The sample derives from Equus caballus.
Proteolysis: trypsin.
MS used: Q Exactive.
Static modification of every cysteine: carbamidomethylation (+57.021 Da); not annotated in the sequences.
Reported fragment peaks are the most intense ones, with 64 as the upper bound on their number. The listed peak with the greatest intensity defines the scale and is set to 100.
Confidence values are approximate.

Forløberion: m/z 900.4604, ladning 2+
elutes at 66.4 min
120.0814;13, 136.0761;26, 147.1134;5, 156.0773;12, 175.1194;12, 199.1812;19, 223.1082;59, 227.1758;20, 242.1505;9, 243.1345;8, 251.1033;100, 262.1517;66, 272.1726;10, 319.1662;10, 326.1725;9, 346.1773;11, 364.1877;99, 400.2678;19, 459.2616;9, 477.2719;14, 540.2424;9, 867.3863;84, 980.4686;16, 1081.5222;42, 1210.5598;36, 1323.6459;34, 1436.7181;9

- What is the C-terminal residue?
  Arginine, i.e. R.

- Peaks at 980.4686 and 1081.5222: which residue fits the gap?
  Gap: 101.0536 | Match: threonine (T) | Residue mass: 101.0477

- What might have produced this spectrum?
  SYLILETLPTEYDSR
Conf.: 99%

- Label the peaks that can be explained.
  136.08	immonium Y
175.12	y1
199.18	internal LI-CO
223.11	a2
227.18	internal LI
243.13	internal LE
251.10	b2
262.15	y2
346.18	b3-H2O
364.19	b3
459.26	b4-H2O
477.27	b4
540.24	y4
867.39	y7
980.47	y8
1081.52	y9
1210.56	y10
1323.65	y11
1436.72	y12

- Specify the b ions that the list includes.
  b2, b3 and b4.

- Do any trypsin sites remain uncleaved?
  Zero missed sites.

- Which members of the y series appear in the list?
  y1, y2, y4, y7, y8, y9, y10, y11 and y12.

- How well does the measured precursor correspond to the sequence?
  Expected m/z 900.4567; deviation +4.1 ppm.